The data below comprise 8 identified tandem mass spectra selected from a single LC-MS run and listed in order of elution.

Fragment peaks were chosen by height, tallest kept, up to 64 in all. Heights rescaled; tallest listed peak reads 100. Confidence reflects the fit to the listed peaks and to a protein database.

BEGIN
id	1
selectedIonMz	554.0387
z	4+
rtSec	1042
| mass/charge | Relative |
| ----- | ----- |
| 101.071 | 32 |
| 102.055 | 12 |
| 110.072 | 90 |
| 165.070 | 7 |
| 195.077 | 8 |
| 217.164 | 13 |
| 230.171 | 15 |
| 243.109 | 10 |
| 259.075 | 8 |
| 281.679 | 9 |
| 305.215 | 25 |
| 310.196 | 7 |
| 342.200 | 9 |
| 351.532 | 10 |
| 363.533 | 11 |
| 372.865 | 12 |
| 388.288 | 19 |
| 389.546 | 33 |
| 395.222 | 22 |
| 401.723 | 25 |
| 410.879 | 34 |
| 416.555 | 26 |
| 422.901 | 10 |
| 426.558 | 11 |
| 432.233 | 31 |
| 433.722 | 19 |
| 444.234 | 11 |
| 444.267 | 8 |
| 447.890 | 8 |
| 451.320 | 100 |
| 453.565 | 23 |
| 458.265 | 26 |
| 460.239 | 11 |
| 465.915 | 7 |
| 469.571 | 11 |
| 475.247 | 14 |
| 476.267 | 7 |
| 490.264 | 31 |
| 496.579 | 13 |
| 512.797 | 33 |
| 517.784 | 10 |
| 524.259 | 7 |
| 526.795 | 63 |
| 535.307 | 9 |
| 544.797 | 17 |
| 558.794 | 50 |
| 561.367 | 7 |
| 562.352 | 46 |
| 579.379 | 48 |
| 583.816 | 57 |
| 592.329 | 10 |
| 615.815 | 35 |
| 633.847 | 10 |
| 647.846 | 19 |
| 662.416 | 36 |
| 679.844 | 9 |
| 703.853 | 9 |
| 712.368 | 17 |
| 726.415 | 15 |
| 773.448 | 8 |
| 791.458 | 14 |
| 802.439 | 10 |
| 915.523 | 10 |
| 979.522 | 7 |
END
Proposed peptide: (+304.21)-RM(+15.99)EELHNQEM(+15.99)QK(+304.21) (prob. 99%)
Modified residues: a TMTpro tag on the N-terminus, oxidation on M2, oxidation on M10 and a TMTpro tag on K12 | Elemental formula: C79[13C]14H155N23[15N]4O30S2 | Monoisotopic mass: 2212.1226 Da | Intensity explained: 52% | Order not fixed by the main ion series: R1-E4
Explained peaks: Q immonium 101.071, E immonium 102.055, H immonium 110.072, int(NQ) 243.109, y2-17^2 281.679, cleaved tag 305.215, b6^3 372.865, b7^3 410.879, b4^2 433.722, y1 451.320, b8^3 453.565, b5^2 490.264, b9^3 496.579, b6^2 558.794, y2-18 561.367, y2-17 562.352, y2 579.379, b7^2 615.815, y3-64 662.416, b8^2 679.844, y3 726.415, y4-64 791.458, b4-64 802.439, b5-64 915.523, b5 979.522

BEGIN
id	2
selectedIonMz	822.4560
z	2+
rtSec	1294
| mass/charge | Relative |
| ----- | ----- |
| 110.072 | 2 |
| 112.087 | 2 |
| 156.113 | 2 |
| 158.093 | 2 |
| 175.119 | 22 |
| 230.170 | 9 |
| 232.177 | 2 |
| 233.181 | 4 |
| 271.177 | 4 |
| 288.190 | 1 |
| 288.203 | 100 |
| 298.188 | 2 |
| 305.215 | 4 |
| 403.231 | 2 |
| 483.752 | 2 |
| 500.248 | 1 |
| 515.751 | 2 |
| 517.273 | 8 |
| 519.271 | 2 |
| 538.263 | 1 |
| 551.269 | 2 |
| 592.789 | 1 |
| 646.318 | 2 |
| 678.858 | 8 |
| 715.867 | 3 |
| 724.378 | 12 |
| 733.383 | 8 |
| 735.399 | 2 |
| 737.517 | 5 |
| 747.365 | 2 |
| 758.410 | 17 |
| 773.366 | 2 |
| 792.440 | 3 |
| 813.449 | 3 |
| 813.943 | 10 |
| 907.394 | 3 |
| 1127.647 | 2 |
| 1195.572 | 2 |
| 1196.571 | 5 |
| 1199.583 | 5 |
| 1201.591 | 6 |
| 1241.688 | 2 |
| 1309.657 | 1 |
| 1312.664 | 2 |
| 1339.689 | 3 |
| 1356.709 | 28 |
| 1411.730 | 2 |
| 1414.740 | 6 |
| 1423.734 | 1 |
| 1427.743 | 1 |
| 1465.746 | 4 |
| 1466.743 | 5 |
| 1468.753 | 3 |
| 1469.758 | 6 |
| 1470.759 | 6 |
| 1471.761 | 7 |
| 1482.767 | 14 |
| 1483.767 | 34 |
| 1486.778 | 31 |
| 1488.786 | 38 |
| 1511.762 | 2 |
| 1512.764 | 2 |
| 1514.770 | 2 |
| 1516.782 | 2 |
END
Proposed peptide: (+304.21)-K(+304.21)C(+57.02)TENDIR (prob. 99%)
Modified residues: a TMTpro tag on the N-terminus, a TMTpro tag on K1 and carbamidomethylation on C2 | Elemental formula: C56[13C]14H120N16[15N]4O22S | Monoisotopic mass: 1642.8958 Da | Intensity explained: 45% | Order not fixed by the main ion series: none
Explained peaks: R-17 immonium 112.087, y1-17 158.093, y1 175.119, y2-17 271.177, y2 288.203, cleaved tag 305.215, y3 403.231, y4-17 500.248, y4 517.273, y5 646.318, b6^2 678.858, b7^2 735.399, b1 737.517, y6 747.365, precursor-18^2 813.449, precursor-17^2 813.943, y7 907.394, b4 1127.647, b5 1241.688, b6-17 1339.689, b6 1356.709

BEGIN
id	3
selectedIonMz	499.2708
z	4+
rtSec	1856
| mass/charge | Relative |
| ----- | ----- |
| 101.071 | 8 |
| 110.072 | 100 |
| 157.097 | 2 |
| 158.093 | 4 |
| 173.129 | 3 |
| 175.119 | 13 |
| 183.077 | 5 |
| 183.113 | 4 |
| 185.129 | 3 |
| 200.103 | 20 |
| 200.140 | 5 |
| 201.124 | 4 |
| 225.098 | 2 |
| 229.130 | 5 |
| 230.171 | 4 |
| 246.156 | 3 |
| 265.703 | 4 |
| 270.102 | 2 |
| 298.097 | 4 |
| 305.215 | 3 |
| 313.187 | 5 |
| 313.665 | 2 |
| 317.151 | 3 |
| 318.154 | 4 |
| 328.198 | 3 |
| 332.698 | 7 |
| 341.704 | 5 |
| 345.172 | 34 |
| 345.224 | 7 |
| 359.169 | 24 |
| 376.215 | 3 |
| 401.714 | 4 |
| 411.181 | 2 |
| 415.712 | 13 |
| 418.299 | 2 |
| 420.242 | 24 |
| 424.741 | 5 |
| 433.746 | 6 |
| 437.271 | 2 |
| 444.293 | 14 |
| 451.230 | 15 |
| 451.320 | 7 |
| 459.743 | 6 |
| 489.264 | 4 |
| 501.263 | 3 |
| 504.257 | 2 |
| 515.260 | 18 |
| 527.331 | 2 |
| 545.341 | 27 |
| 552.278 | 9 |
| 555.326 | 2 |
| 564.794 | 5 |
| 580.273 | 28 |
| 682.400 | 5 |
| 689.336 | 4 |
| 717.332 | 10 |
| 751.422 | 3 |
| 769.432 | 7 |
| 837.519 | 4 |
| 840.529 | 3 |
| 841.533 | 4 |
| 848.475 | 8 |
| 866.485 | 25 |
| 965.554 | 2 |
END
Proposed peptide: (+304.21)-DC(+57.02)HLAQVPSHTVVAR (prob. 99%)
Modified residues: a TMTpro tag on the N-terminus and carbamidomethylation on C2 | Elemental formula: C79[13C]7H141N25[15N]2O25S | Monoisotopic mass: 1993.0488 Da | Intensity explained: 81% | Order not fixed by the main ion series: none
Explained peaks: Q immonium 101.071, H immonium 110.072, y1-17 158.093, int(TV-28) 173.129, y1 175.119, int(TV-18) 183.113, int(LA) 185.129, int(AQ) 200.103, int(TV) 201.124, int(SH) 225.098, y2-17 229.130, y2 246.156, int(C(+57.02)H-28) 270.102, int(C(+57.02)H) 298.097, cleaved tag 305.215, int(LAQ) 313.187, y3-17 328.198, y6-18^2 332.698, y6^2 341.704, y3 345.224, b3^2 359.169, y7-18^2 376.215, int(C(+57.02)HL) 411.181, b4^2 415.712, b1 420.242, y8-18^2 424.741, y8^2 433.746, y4 444.293, b5^2 451.230, b6^2 515.260, y5-18 527.331, y5 545.341, a2 552.278, b7^2 564.794, b2 580.273, y6 682.400, a3 689.336, b3 717.332, y7-18 751.422, y7 769.432, y8-18 848.475, y8 866.485, y9 965.554

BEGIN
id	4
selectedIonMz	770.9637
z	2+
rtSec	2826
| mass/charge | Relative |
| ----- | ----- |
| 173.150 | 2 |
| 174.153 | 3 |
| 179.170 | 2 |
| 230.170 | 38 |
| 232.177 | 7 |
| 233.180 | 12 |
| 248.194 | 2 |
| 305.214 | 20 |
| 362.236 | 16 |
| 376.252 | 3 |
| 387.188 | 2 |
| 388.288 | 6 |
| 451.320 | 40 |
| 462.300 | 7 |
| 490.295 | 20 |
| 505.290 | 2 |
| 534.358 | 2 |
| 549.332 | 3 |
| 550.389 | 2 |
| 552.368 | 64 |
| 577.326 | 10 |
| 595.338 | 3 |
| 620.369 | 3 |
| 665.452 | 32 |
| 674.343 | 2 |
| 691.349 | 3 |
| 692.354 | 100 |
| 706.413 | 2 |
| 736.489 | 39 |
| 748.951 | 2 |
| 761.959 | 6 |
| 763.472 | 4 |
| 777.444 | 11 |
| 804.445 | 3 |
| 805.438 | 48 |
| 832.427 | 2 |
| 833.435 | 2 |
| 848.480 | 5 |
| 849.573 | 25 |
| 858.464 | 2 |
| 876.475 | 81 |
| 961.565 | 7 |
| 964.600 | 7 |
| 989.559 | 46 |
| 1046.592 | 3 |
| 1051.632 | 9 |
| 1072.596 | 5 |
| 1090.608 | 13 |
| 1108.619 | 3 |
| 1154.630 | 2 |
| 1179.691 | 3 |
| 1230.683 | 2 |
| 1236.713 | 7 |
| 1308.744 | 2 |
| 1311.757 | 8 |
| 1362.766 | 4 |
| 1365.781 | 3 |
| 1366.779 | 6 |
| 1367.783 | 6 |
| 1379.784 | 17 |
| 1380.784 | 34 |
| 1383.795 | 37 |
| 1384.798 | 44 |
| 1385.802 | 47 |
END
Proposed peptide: (+304.21)-GQSDIAITK(+304.21) (prob. 99%)
Modified residues: a TMTpro tag on the N-terminus and a TMTpro tag on K9 | Elemental formula: C55[13C]14H119N13[15N]4O21 | Monoisotopic mass: 1539.9118 Da | Intensity explained: 66% | Order not fixed by the main ion series: none
Explained peaks: cleaved tag 305.214, b1 362.236, int(SDIA) 387.188, y1 451.320, a2 462.300, b2 490.295, y2-18 534.358, a3 549.332, y2 552.368, b3 577.326, y3 665.452, b4-18 674.343, b4 692.354, y4 736.489, precursor-18^2 761.959, a5 777.444, b5 805.438, a6 848.480, y5 849.573, b6-18 858.464, b6 876.475, a7 961.565, y6 964.600, b7 989.559, y7 1051.632, b8-18 1072.596, b8 1090.608, y8 1179.691

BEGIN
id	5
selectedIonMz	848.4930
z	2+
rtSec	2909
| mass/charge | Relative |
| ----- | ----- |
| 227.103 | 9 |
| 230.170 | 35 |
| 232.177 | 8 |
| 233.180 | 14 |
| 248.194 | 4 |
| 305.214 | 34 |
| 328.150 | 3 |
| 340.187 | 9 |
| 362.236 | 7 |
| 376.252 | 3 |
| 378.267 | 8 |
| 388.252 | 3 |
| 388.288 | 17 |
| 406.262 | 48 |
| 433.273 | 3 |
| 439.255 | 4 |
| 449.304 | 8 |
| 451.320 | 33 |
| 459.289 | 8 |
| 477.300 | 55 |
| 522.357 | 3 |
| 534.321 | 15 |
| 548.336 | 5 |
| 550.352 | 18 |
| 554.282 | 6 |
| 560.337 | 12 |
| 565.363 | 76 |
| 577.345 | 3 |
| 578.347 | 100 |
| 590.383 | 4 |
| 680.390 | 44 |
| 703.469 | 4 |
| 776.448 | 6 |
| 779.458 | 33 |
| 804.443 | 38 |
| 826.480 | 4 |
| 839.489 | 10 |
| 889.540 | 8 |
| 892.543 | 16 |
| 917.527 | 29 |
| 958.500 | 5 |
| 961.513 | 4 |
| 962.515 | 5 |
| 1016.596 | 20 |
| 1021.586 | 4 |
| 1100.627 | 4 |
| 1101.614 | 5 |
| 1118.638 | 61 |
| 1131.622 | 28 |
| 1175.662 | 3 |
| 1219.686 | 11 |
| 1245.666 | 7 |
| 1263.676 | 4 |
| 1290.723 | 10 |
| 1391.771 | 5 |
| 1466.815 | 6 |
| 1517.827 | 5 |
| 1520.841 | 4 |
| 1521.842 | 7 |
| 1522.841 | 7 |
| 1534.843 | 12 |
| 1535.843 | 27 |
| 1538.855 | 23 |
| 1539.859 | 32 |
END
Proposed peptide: (+304.21)-TATPEIVDNK(+304.21) (prob. 99%)
Modified residues: a TMTpro tag on the N-terminus and a TMTpro tag on K10 | Elemental formula: C62[13C]14H128N14[15N]4O24 | Monoisotopic mass: 1694.9700 Da | Intensity explained: 73% | Order not fixed by the main ion series: none
Explained peaks: int(PE) 227.103, cleaved tag 305.214, int(TPE) 328.150, int(PEI) 340.187, a1 378.267, b1 406.262, int(PEIV) 439.255, a2 449.304, y1 451.320, b2-18 459.289, b2 477.300, y2-17 548.336, a3 550.352, int(PEIVD) 554.282, b3-18 560.337, y2 565.363, b3 578.347, y3 680.390, a5 776.448, y4 779.458, b5 804.443, precursor-18^2 839.489, y5 892.543, b6 917.527, b7 1016.596, y6 1021.586, y7-18 1100.627, y7-17 1101.614, y7 1118.638, b8 1131.622, y8 1219.686, b9 1245.666, y9 1290.723

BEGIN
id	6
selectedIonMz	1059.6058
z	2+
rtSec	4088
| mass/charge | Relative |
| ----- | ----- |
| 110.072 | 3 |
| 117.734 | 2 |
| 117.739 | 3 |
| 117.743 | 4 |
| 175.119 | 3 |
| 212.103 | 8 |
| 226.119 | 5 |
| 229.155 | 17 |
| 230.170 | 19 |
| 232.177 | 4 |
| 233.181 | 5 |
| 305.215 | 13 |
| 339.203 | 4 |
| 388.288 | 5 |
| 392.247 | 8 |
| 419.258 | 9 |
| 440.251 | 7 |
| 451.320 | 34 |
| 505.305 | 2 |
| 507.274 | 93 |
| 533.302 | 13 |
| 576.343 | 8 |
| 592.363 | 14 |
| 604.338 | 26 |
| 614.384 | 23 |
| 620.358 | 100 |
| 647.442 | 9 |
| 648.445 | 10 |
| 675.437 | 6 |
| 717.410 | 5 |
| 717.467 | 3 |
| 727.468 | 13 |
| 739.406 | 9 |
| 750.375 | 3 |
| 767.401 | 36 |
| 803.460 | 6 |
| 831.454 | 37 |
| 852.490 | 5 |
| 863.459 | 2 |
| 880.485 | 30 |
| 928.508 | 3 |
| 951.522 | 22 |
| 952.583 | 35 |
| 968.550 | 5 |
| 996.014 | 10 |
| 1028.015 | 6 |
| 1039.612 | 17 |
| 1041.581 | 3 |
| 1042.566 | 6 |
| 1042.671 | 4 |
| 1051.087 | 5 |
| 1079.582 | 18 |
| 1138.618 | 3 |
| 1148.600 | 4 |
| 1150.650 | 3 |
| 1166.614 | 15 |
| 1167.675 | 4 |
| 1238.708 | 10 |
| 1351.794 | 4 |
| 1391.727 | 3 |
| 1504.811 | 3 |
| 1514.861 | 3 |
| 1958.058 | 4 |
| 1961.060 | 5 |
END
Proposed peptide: (+304.21)-NNAYLAQSPQLYK(+304.21) (prob. 90%)
Modified residues: a TMTpro tag on the N-terminus and a TMTpro tag on K13 | Elemental formula: C84[13C]14H154N20[15N]4O27 | Monoisotopic mass: 2117.1766 Da | Intensity explained: 48% | Order not fixed by the main ion series: P9-Q10
Explained peaks: int(PQ) 226.119, cleaved tag 305.215, int(PQL) 339.203, b1 419.258, y1 451.320, a2 505.305, b2 533.302, a3 576.343, b3 604.338, y2 614.384, y3 727.468, a4 739.406, b4-17 750.375, b4 767.401, a5 852.490, b5-17 863.459, b5 880.485, b6 951.522, y5 952.583, y6 1039.612, precursor-17^2 1051.087, b7 1079.582, a8 1138.618, b8-18 1148.600, y7-17 1150.650, b8 1166.614, y7 1167.675, y8 1238.708, y9 1351.794, b10 1391.727, b11 1504.811, y10 1514.861

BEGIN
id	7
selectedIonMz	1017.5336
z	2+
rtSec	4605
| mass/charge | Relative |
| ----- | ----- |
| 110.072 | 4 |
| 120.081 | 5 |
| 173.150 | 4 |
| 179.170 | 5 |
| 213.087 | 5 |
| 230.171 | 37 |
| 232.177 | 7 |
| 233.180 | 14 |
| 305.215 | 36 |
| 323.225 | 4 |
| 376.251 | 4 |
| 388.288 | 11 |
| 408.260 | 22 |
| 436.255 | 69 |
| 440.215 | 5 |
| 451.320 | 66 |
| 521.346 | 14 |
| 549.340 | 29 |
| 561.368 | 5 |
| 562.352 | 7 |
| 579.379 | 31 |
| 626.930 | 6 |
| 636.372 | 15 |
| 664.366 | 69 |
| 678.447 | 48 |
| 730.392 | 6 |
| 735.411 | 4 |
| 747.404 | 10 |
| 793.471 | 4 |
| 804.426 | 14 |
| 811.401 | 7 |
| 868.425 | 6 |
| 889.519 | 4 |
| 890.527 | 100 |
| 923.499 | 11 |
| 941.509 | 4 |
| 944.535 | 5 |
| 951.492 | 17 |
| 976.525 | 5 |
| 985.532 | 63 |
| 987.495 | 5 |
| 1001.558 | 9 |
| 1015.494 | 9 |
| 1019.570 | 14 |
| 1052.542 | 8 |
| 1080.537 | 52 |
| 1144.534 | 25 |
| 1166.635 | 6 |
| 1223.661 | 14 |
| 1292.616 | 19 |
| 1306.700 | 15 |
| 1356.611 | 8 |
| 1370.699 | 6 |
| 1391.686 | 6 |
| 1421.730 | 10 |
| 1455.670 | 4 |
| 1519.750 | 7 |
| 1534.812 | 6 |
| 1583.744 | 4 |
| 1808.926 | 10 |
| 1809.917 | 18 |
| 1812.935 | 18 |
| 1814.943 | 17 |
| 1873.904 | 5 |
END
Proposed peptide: (+304.21)-MIDM(+15.99)GFEPDVQK(+304.21) (prob. 99%)
Modified residues: a TMTpro tag on the N-terminus, oxidation on M4 and a TMTpro tag on K12 | Elemental formula: C77[13C]14H146N16[15N]4O27S2 | Monoisotopic mass: 2033.0459 Da | Intensity explained: 80% | Order not fixed by the main ion series: none
Explained peaks: F immonium 120.081, int(PD) 213.087, cleaved tag 305.215, a1 408.260, b1 436.255, int(PDVQ) 440.215, y1 451.320, a2 521.346, b2 549.340, y2-18 561.368, y2-17 562.352, y2 579.379, a3 636.372, b3 664.366, y3 678.447, b4-64 747.404, y4 793.471, b5-64 804.426, b4 811.401, b5 868.425, y5 890.527, b6-64 951.492, precursor-64^2 985.532, a6 987.495, y6-18 1001.558, b6 1015.494, y6 1019.570, b7-64 1080.537, b7 1144.534, y7 1166.635, y8 1223.661, b9-64 1292.616, y9-64 1306.700, b9 1356.611, y9 1370.699, b10-64 1391.686, y10-64 1421.730, b10 1455.670, b11-64 1519.750, y11-64 1534.812, b11 1583.744

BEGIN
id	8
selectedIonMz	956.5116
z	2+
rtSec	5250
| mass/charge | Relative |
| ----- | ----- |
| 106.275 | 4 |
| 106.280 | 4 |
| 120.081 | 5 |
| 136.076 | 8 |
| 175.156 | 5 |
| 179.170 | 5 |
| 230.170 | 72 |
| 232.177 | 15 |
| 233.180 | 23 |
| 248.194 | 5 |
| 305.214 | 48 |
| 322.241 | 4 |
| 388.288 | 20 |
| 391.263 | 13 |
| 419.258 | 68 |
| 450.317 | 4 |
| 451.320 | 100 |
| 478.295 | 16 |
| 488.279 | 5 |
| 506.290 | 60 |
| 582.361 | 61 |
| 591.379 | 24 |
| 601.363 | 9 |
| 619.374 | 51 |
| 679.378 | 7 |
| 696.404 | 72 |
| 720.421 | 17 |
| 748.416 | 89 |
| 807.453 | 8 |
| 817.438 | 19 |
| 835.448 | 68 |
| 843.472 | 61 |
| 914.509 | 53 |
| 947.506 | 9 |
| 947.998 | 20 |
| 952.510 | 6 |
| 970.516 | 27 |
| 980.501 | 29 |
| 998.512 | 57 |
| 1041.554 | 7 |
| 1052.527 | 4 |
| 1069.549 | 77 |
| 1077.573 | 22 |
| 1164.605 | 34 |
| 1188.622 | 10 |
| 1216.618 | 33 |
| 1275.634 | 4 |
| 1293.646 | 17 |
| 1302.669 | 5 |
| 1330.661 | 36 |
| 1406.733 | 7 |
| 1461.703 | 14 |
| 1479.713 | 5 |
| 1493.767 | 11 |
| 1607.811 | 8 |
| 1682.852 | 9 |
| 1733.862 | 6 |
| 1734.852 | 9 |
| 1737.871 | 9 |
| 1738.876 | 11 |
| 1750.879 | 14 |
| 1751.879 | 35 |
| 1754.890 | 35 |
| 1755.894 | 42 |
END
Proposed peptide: (+304.21)-NSLESYAFNMK(+304.21) (prob. 99%)
Modified residues: a TMTpro tag on the N-terminus and a TMTpro tag on K11 | Elemental formula: C73[13C]14H136N16[15N]4O25S | Monoisotopic mass: 1911.0057 Da | Intensity explained: 79% | Order not fixed by the main ion series: none
Explained peaks: F immonium 120.081, Y immonium 136.076, cleaved tag 305.214, a1 391.263, b1 419.258, y1 451.320, a2 478.295, b2-18 488.279, b2 506.290, y2 582.361, a3 591.379, b3-18 601.363, b3 619.374, y3-17 679.378, y3 696.404, a4 720.421, b4 748.416, a5 807.453, b5-18 817.438, b5 835.448, y4 843.472, y5 914.509, precursor-18^2 947.506, precursor-17^2 947.998, a6 970.516, b6-18 980.501, b6 998.512, a7 1041.554, b7-17 1052.527, b7 1069.549, y6 1077.573, y7 1164.605, a8 1188.622, b8 1216.618, y8-18 1275.634, y8 1293.646, a9 1302.669, b9 1330.661, y9 1406.733, b10 1461.703, y10 1493.767

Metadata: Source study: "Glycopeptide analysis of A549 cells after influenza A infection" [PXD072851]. Enzymatic digestion was performed using trypsin. Note that fragmentation was by HCD.